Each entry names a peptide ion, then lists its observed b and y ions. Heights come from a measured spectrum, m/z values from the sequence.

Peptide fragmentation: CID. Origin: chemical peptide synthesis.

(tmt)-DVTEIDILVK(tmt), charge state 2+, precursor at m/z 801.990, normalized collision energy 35
345.197 → 29 [b1]; 376.276 → 48 [y1]; 444.266 → 17 [b2]
475.344 → 32 [y2]; 545.313 → 14 [b3]; 588.428 → 33 [y3]
674.356 → 47 [b4]; 701.512 → 83 [y4]; 787.440 → 23 [b5]
816.539 → 27 [y5]; 902.467 → 100 [b6]; 929.623 → 27 [y6]
1015.551 → 34 [b7]; 1058.666 → 14 [y7]; 1128.635 → 34 [b8]
1159.714 → 26 [y8]; 1227.703 → 25 [b9]; 1258.782 → 13 [y9]

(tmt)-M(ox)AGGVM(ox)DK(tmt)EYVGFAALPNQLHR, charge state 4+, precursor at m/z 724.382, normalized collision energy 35
312.178 → 1 [y2]; 340.530 → 1 [y9+++]; 382.712 → 17 [y6++]
425.262 → 4 [y3]; 439.254 → 7 [y7++]; 474.772 → 4 [y8++]
505.264 → 1 [b3]; 510.291 → 3 [y9++]; 553.320 → 3 [y4]
562.286 → 3 [b4]; 583.825 → 1 [y10++]; 612.336 → 3 [y11++]
640.841 → 8 [b8++]; 658.037 → 7 [y15+++]; 661.354 → 6 [b5]
667.363 → 10 [y5]; 696.379 → 6 [y16+++]; 705.362 → 17 [b9++]
745.391 → 6 [y17+++]; 764.416 → 100 [y6]; 778.414 → 1 [y18+++]
786.894 → 19 [b10++]; 797.421 → 1 [y19+++]; 807.923 → 3 [y14++]
816.428 → 1 [y20+++]; 836.428 → 32 [b11++]; 840.107 → 1 [y21+++]
864.939 → 17 [b12++]; 877.500 → 11 [y7]; 907.470 → 6 [b21+++]
923.416 → 4 [b7]; 938.473 → 12 [b13++]; 948.537 → 12 [y8]
973.991 → 11 [b14++]; 1009.510 → 64 [b15++]; 1019.574 → 3 [y9]
1066.052 → 24 [b16++]; 1292.171 → 1 [b20++]

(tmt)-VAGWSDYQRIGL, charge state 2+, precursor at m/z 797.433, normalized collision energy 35
302.207 → 4 [y3]; 329.239 → 24 [b1]; 400.276 → 15 [b2]
457.297 → 13 [b3]; 458.309 → 10 [y4]; 569.288 → 4 [y9++]
586.367 → 4 [y5]; 597.799 → 2 [y10++]; 633.317 → 16 [y11++]
643.377 → 24 [b4]; 646.833 → 54 [b9++]; 703.375 → 22 [b10++]
730.409 → 10 [b5]; 731.886 → 13 [b11++]; 749.430 → 100 [y6]
845.435 → 88 [b6]; 864.457 → 4 [y7]; 951.489 → 13 [y8]
1008.499 → 6 [b7]; 1136.557 → 4 [b8]; 1137.569 → 14 [y9]
1194.590 → 8 [y10]; 1265.627 → 13 [y11]